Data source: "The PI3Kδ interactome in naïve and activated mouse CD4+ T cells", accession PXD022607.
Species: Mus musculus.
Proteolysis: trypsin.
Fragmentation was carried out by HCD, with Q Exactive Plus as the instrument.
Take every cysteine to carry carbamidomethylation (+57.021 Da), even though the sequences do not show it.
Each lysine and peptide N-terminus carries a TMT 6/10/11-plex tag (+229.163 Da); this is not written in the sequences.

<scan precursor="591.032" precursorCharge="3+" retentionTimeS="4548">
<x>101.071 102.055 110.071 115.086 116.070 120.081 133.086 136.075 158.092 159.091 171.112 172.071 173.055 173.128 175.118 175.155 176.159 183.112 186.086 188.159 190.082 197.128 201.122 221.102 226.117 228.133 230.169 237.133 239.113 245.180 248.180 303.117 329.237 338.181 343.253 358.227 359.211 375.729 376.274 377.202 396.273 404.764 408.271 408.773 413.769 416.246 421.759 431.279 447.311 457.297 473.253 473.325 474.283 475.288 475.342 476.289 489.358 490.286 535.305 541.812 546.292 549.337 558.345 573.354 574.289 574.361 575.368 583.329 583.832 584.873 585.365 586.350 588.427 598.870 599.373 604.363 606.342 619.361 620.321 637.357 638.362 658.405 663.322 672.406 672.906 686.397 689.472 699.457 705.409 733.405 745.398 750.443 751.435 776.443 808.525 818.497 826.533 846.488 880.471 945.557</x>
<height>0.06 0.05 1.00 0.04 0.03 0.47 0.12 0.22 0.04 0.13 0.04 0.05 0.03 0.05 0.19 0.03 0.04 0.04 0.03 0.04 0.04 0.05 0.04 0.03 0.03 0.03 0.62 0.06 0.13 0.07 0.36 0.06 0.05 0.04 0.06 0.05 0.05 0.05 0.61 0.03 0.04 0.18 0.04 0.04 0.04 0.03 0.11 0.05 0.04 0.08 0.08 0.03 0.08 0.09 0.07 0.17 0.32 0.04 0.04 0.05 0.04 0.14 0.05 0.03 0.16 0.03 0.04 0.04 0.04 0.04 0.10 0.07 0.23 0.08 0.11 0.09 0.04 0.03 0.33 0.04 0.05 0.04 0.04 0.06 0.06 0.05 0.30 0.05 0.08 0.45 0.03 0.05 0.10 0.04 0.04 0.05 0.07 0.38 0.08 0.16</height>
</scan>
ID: EGGFLLVHTVLK (secure)
Molecular formula: C78[13C]8H141N17[15N]2O20
Calculated monoisotopic mass: 1770.0809 Da
Matched intensity: 57%
Cleavages seen: 10 of 11
Matched peaks: 102.055 -> immonium E; 110.071 -> immonium H; 120.081 -> immonium F; 173.128 -> TV-CO internal; 183.112 -> TV-H2O internal; 201.122 -> TV internal; 221.102 -> HT-H2O internal; 230.169 -> cleaved tag; 237.133 -> VH internal; 239.113 -> HT internal; 245.180 -> y2++; 338.181 -> VHT internal; 359.211 -> b1; 376.274 -> y1; 404.764 -> y5-H2O++; 413.769 -> y5++; 473.253 -> b3; 489.358 -> y2; 541.812 -> b8++; 583.329 -> b9-H2O++; 583.832 -> b9-H2O++ 13C; 588.427 -> y3; 620.321 -> b4; 689.472 -> y4; 705.409 -> a5; 733.405 -> b5; 808.525 -> y5-H2O; 818.497 -> a6; 826.533 -> y5; 846.488 -> b6; 945.557 -> b7